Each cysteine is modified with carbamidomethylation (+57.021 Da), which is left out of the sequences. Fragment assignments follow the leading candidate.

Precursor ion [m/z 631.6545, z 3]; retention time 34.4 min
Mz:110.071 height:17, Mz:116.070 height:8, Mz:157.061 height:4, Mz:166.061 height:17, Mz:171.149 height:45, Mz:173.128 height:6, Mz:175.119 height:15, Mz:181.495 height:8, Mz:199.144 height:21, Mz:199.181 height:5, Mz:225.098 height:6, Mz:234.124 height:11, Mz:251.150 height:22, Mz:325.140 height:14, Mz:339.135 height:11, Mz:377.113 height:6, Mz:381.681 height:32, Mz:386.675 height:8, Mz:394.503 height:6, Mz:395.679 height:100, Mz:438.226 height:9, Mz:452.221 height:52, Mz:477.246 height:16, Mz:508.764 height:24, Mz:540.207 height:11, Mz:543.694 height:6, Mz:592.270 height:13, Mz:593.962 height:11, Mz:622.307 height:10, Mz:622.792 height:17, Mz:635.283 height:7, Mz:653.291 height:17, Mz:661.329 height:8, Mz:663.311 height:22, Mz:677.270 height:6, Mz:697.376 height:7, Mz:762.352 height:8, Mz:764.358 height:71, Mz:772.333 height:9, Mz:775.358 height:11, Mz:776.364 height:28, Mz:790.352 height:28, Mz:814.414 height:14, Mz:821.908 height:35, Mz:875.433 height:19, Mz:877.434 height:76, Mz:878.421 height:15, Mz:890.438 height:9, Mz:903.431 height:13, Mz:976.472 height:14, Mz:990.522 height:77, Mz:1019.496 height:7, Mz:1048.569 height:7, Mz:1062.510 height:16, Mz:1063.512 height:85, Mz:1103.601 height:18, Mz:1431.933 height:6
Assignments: 110.071: imm(H), 175.119: y1, 225.098: internal-SH, 251.150: b2, 386.675: b7-H2O++, 395.679: b7++, 452.221: b8++, 477.246: y4, 508.764: b9++, 592.270: y5, 593.962: y16+++, 635.283: b6-H2O, 653.291: b6, 663.311: y6, 762.352: a7, 764.358: y7, 772.333: b7-H2O, 790.352: b7, 821.908: y15++, 877.434: y8, 890.438: y16++, 903.431: b8, 990.522: y9, 1103.601: y10
Match: IHDAESHILITADQSSR
Confidence: very strong, 99%
Mods: none; Calculated monoisotopic mass: 1891.9388 Da; Error: +1.5 ppm; Backbone bonds with an ion: 11 of 16; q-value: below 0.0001; Measured neutral mass: 1891.942 Da; Residues whose order the peaks leave open: D3-S6, Q14-S16

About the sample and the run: Organism: Toxoplasma gondii ME49. Sample details: strain: ME49; extract: in-gel tryptic digest. The proteins underwent trypsin digestion. The experiment used Orbitrap Eclipse as its mass spectrometer.